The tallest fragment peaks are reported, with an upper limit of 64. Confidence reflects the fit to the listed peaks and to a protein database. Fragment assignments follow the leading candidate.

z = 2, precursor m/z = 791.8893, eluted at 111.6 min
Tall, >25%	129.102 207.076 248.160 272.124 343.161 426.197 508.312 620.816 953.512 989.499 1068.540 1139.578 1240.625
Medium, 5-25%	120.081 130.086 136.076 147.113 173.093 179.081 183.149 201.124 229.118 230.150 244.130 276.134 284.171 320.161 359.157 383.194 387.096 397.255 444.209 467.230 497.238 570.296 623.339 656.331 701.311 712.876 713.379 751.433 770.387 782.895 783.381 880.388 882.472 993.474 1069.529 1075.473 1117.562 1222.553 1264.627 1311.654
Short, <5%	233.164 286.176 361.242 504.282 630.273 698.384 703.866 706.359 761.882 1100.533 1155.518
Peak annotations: 147.113 y_1, 248.160 y_2, 361.242 y_3, 508.312 y_4, 623.339 y_5, 751.433 y_6, 882.472 y_7, 953.512 y_8, 1068.540 y_9, 1139.578 y_10, 570.296 y_10++, 1240.625 y_11, 620.816 y_11++, 1311.654 y_12, 656.331 y_12++, 712.876 y_13++, 272.124 b_2, 343.161 b_3, 444.209 b_4, 630.273 b_6, 701.311 b_7, 1075.473 b_10, 129.102 y_1-H2O, 130.086 y_1-NH3, 230.150 y_2-H2O, 703.866 y_13-H2O++, 426.197 b_4-H2O, 497.238 b_5-H2O, 244.130 a_2, 783.381 prec-NH3++, 173.093 int AT, 286.176 int LAT, 359.157 int ATAD, 504.282 int KDFI, 120.081 imm(F), 713.379 y_13++ isotope
Best hit: [Carbamyl]-DLATADAMKDFITK
ID confidence: 90%
Other contenders: none in contention
PTMs: carbamylation on the N-terminus | Bonds covered: 13 of 13 | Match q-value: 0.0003 | Order not shown by the fragments: none

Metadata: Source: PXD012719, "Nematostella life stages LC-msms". In terms of species, the sample is from Nematostella vectensis. Protein cleavage by trypsin. Precursors were fragmented using HCD; instrument: Q Exactive.